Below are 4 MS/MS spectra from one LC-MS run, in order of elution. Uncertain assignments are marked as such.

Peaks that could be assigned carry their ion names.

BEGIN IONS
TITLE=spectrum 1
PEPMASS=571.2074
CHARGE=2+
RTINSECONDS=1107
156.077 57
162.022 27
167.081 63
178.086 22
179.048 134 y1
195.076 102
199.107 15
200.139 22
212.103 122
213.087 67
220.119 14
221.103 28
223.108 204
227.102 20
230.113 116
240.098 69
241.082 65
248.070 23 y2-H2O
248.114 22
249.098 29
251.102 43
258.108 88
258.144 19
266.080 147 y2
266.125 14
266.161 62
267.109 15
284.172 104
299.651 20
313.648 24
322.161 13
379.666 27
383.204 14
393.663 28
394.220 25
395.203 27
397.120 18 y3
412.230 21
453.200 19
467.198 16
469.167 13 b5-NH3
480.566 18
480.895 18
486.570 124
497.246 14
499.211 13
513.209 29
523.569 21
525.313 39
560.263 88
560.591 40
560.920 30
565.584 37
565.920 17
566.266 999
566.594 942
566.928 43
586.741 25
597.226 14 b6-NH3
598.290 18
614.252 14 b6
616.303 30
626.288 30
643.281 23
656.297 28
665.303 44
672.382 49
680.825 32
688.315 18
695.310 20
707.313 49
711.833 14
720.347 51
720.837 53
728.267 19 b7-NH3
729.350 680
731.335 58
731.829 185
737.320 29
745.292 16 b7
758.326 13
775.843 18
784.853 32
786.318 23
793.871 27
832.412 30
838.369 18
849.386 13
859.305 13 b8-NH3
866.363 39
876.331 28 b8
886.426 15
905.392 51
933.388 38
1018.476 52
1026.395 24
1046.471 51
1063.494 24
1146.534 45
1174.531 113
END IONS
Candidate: QGENGQMMSC[+57.0215]
Probability: 65%
Other contenders: QEGNGQMMSC[+57.0215] (prob. 10%); other (prob. 25%)
Measured neutral mass: 1140.400 Da

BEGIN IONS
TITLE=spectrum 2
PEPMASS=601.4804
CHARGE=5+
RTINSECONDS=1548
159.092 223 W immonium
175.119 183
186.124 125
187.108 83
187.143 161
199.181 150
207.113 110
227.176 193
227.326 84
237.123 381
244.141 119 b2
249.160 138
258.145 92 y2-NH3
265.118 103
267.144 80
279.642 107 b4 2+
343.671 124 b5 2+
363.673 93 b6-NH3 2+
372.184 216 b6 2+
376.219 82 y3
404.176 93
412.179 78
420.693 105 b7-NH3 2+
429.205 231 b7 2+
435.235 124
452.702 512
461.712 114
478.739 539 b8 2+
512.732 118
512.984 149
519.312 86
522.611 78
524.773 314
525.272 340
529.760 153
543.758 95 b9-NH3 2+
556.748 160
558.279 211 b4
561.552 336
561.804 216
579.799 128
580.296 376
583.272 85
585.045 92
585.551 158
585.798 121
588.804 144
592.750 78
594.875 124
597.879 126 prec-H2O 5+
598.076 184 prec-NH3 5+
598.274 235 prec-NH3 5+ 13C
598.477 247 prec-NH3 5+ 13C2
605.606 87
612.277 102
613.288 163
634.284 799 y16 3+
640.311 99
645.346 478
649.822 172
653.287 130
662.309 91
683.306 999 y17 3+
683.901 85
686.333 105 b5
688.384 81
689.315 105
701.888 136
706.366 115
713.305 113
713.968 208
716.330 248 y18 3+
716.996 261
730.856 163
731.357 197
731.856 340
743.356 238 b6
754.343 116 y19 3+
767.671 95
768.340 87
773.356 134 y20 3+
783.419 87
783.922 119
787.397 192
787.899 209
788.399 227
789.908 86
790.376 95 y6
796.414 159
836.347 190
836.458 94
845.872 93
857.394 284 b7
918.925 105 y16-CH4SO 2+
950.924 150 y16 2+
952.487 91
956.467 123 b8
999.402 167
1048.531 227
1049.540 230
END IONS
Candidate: SRWQQGNVFSCSVM[+15.9949]HEALHNHYTQK
Probability: 75%
Other contenders: SRWQQGNVFSCSVMH[+15.9949]EALHNHYTQK (prob. 5%); SRWQQGNVFSCSVMHEALH[+15.9949]NHYTQK (prob. 5%)
Measured neutral mass: 3002.366 Da

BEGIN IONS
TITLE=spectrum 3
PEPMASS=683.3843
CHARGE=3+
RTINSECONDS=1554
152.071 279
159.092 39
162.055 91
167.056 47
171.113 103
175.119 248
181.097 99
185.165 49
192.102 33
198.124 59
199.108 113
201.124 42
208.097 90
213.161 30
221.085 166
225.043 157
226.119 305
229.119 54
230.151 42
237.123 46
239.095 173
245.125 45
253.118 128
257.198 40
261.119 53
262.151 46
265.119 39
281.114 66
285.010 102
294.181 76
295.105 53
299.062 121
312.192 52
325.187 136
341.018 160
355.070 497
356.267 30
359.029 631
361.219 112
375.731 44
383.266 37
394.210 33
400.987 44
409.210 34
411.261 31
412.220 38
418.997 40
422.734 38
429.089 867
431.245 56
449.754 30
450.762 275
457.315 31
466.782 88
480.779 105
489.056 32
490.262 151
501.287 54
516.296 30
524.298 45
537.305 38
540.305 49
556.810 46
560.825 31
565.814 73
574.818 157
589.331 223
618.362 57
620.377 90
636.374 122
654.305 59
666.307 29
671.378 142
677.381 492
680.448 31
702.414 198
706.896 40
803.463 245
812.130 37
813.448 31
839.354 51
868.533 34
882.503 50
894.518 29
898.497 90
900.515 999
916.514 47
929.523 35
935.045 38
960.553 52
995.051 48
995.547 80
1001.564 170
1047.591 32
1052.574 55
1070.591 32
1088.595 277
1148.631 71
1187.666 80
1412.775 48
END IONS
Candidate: no confident match
Measured neutral mass: 2047.131 Da

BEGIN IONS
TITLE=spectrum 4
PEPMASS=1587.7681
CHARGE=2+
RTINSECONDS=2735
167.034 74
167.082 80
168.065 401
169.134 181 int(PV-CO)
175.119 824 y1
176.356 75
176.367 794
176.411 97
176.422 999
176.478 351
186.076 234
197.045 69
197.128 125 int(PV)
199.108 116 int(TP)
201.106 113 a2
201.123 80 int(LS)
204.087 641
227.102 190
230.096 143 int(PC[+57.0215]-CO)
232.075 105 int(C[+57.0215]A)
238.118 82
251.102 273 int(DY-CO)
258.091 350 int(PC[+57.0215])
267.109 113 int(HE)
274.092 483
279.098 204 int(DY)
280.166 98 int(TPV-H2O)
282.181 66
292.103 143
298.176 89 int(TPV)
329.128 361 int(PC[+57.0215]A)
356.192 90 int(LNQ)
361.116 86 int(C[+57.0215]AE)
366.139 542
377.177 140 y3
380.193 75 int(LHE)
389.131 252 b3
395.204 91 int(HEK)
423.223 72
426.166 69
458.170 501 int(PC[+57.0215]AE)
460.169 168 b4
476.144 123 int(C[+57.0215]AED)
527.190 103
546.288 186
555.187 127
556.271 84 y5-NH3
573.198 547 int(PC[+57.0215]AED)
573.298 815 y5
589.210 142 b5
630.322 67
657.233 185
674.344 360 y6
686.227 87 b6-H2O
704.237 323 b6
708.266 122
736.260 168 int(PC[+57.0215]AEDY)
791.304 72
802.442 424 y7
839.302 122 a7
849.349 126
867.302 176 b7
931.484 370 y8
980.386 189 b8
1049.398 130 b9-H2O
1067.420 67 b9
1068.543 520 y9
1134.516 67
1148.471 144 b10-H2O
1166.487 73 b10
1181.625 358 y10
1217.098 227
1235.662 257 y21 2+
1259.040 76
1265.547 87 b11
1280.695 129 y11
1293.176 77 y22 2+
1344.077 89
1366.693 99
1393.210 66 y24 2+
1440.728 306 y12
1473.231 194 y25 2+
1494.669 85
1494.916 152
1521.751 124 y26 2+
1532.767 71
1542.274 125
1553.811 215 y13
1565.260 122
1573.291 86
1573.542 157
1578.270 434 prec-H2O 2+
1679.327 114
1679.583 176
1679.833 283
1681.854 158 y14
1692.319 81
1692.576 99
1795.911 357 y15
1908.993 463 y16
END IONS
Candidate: MPC[+57.0215]AEDYLSVVLNQLC[+57.0215]VLHEKTPVSDR with an M+1 precursor
Probability: 90%
Other contenders: none in contention
Bond coverage: 24 of 26; Measured neutral mass: 3173.522 Da (M+1 peak); Residues the ladder does not order: P23-V24, S25-D26

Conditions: Sample details: material: plasma. The proteins underwent trypsin digestion. Fragmented by HCD.